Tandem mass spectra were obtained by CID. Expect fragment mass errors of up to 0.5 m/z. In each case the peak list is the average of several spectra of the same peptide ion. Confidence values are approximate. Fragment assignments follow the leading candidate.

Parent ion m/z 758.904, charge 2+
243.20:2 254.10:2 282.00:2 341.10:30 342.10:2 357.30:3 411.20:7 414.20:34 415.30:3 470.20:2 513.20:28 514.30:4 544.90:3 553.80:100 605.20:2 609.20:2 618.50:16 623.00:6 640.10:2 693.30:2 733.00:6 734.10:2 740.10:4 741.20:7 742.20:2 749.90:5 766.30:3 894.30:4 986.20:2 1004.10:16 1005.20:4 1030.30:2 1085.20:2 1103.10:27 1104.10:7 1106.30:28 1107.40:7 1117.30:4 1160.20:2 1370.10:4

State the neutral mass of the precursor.
1515.793 Da, from (m/z − 1.00728) × 2.

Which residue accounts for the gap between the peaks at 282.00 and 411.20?
Taking the difference yields 129.20, in agreement with glutamate (E), residue mass 129.04.

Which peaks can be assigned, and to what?
a3 = 254.10, b3 = 282.00, y3 = 357.30, b4 = 411.20, y4 = 414.20, y4+i = 415.30, y5 = 513.20, y5+i = 514.30, y11²⁺ = 553.80, y12-H2O²⁺ = 609.20, y12²⁺ = 618.50, b6 = 623.00, b7-H2O = 733.00, p-H2O²⁺ = 749.90, y8 = 766.30, y9 = 894.30, b10-H2O = 986.20, b10 = 1004.10, b10+i = 1005.20, b11-H2O = 1085.20, b11 = 1103.10, b11+i = 1104.10, y11 = 1106.30, y11+i = 1107.40

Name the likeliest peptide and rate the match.
E[-18.0106]GIEPDQPGVVGPIK 99%

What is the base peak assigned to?
For m/z 553.80, the assignment is y11²⁺: the last 11 residues (PDQPGVVGPIK), charge 2+.

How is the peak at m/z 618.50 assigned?
You are looking at y12²⁺ at m/z 618.50, which corresponds to the last 12 residues (EPDQPGVVGPIK), charge 2+.

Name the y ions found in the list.
y3, y4, y5, y8, y9, y11 and y12.